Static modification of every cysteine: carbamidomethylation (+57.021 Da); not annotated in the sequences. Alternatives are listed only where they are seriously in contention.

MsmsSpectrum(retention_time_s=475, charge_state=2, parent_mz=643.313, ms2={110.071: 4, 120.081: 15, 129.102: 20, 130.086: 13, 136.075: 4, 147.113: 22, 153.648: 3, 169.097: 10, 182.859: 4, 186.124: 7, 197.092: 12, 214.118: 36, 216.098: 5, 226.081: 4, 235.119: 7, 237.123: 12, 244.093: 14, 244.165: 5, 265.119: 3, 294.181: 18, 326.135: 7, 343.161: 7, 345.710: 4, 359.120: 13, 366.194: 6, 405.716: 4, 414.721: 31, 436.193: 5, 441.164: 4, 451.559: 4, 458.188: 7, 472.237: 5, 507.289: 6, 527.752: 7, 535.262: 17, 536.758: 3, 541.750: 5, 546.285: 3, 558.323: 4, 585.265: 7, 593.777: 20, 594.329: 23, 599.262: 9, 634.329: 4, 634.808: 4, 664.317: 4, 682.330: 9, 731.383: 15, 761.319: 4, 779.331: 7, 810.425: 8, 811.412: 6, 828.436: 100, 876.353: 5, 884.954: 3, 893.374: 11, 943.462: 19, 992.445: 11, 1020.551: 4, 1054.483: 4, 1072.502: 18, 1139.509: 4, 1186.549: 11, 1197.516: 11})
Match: VNEDPHSNVFK 99%
Modifications: none
Chemical formula: C56H84N16O19
Intensity explained: 85%
Source protein: cAMP-dependent protein kinase regulatory subunit (BCY1, P07278)
Location: 92-102
Species: Saccharomyces cerevisiae
Neutral mass: 1284.611 Da
Specificity: one end was not made by the enzyme
Residues whose order the peaks leave open: none
Matched peaks: imm(H) at 110.071, imm(F) at 120.081, y_1-H2O at 129.102, y_1-NH3 at 130.086, y_1 at 147.113, a_2 at 186.124, b_2-NH3 at 197.092, b_2 at 214.118, NE-CO internal at 216.098, NE-H2O internal at 226.081, PH internal at 235.119, NE internal at 244.093, y_2 at 294.181, b_3-NH3 at 326.135, b_3 at 343.161, NED internal at 359.120, y_6²⁺ at 366.194, y_7-H2O²⁺ at 405.716, y_7²⁺ at 414.721, PHSN internal at 436.193, b_4-NH3 at 441.164, b_4 at 458.188, y_8²⁺ at 472.237, y_4 at 507.289, y_9-H2O²⁺ at 527.752, PHSNV internal at 535.262, y_9²⁺ at 536.758, y_10-NH3²⁺ at 585.265, y_10²⁺ at 593.777, y_5 at 594.329, PHSNVF internal at 682.330, y_6 at 731.383, b_7-H2O at 761.319, b_7 at 779.331, y_7-H2O at 810.425, y_7-NH3 at 811.412, y_7 at 828.436, b_8-NH3 at 876.353, b_8 at 893.374, y_8 at 943.462, b_9 at 992.445, y_9 at 1072.502, b_10 at 1139.509, y_10 at 1186.549

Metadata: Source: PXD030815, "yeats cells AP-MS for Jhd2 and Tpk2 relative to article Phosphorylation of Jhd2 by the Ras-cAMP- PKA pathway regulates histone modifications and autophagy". Organism of origin: Saccharomyces cerevisiae. Conditions of this sample: material: affinity-purified protein complexes from cell lysate; medium: YPD rich medium; time: grown to OD600 1.0; extract: anti-FLAG or IgG bead affinity purification, on-bead trypsin digest. The proteins were cleaved with trypsin. Fragment spectra were generated by HCD and measured on Q Exactive HF.